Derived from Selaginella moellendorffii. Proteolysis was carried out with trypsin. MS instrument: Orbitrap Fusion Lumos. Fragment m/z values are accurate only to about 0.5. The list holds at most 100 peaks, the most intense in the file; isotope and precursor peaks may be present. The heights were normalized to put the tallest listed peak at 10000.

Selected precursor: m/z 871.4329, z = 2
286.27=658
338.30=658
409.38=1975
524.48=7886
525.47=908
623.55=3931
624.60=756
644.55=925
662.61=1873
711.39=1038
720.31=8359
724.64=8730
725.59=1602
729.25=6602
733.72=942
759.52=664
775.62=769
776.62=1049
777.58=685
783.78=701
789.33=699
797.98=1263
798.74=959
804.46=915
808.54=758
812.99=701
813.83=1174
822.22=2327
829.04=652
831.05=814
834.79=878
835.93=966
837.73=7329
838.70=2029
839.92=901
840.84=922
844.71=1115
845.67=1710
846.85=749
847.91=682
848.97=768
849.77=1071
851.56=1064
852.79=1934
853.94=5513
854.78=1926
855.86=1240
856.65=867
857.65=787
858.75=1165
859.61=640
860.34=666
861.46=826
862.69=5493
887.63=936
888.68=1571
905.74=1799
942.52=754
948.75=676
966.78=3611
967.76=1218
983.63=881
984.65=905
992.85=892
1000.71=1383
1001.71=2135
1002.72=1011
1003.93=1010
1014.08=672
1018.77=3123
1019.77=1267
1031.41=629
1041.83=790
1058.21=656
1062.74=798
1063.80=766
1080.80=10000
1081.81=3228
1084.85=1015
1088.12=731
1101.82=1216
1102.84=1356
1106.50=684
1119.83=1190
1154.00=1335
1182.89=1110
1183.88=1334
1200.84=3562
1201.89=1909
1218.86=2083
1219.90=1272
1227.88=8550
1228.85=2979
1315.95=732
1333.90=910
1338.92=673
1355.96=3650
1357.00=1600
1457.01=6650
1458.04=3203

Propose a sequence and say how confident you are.
VWTQFNELTVDAYR (confident)

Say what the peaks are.
1080.80 is y9, 724.64 is y6, 1227.88 is y10, 524.48 is y4, 837.73 is y7, 1457.01 is y12, 729.25 is y12²⁺, 862.69 is p-H2O²⁺, 623.55 is y5, 1355.96 is y11, 966.78 is y8, 1200.84 is b10-H2O, 1081.81 is y9 iso1, 1458.04 is y12 iso1, 1018.77 is b8, 1228.85 is y10 iso1, 822.22 is y13²⁺, 1001.71 is b8-NH3, 1218.86 is b10, 838.70 is y7 iso1, 409.38 is y3, 1201.89 is b10-H2O iso1, 662.61 is b5, 905.74 is b7, 725.59 is y6 iso1, 1357.00 is y11 iso1, 888.68 is b7-NH3, 1000.71 is b8-H2O, 1102.84 is b9-NH3, 1219.90 is b10 iso1, 1019.77 is b8 iso1, 967.76 is y8 iso1, 1101.82 is b9-H2O, 1119.83 is b9, 776.62 is b6, 1002.72 is b8-NH3 iso1, 887.63 is b7-H2O, 644.55 is b5-H2O, 1333.90 is b11, 525.47 is y4 iso1, 1062.74 is y9-H2O, 624.60 is y5 iso1, 1315.95 is b11-H2O, 777.58 is b6 iso1, 948.75 is y8-H2O, 1338.92 is y11-NH3, 759.52 is b6-NH3, 286.27 is b2, 338.30 is y2

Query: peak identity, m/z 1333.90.
m/z 1333.90 is due to b11, that is, the first 11 residues (VWTQFNELTVD), charge 1+.

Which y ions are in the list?
y2, y3, y4, y5, y6, y7, y8, y9, y10, y11, y12 and y13.